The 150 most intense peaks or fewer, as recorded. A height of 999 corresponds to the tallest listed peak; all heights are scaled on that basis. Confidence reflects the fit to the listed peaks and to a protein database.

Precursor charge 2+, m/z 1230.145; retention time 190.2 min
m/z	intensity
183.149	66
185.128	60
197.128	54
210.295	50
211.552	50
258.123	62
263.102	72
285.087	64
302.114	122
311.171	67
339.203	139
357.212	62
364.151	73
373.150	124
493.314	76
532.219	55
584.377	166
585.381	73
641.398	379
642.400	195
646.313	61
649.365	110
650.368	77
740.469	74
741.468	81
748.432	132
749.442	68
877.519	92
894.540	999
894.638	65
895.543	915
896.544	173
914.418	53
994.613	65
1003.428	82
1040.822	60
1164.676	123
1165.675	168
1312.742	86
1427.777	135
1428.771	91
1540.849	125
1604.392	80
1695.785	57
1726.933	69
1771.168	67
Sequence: LAWDFTWLDFGNVPGVGPLQVK (highly likely, 90%)
Molecular formula: C119H171N27O30
Monoisotopic mass: 2458.2685 Da
Explained intensity: 69%
Backbone bonds with an ion: 6 of 21
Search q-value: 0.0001
Source protein: NADH dehydrogenase I, subunit 5 (ndhF, Q8KEB5)
Protein positions: 67-88
Organism: Chlorobaculum tepidum
Precursor neutral mass: 2458.275 Da
Residues whose order the peaks leave open: L1-A2, W3-F10, G11-V13, P14-G15, P18-K22
Fragment ions: 584.377 [y5] | 641.398 [y6] | 740.469 [y7] | 894.540 [y9] | 1164.676 [y12] | 185.128 [b2] | 357.212 [y3-NH3] | 877.519 [y9-NH3] | 197.128 [int(VP)] | 258.123 [int(AW)] | 263.102 [int(DF)] | 302.114 [int(WD)] | 311.171 [int(NVP)] | 339.203 [int(PLQ)] | 364.151 [int(DFT)] | 373.150 [int(AWD)] | 585.381 [y5 M+1] | 642.400 [y6 M+1] | 895.543 [y9 M+1] | 896.544 [y9 M+2] | 1165.675 [y12 M+1]

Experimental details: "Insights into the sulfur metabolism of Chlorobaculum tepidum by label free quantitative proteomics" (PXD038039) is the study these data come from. The sample under study is from Chlorobaculum tepidum TLS. Recorded for this sample: material: whole cell lysate; time: 40 hours post incubation. Enzymatic digestion was performed using trypsin. Fragmentation | HCD.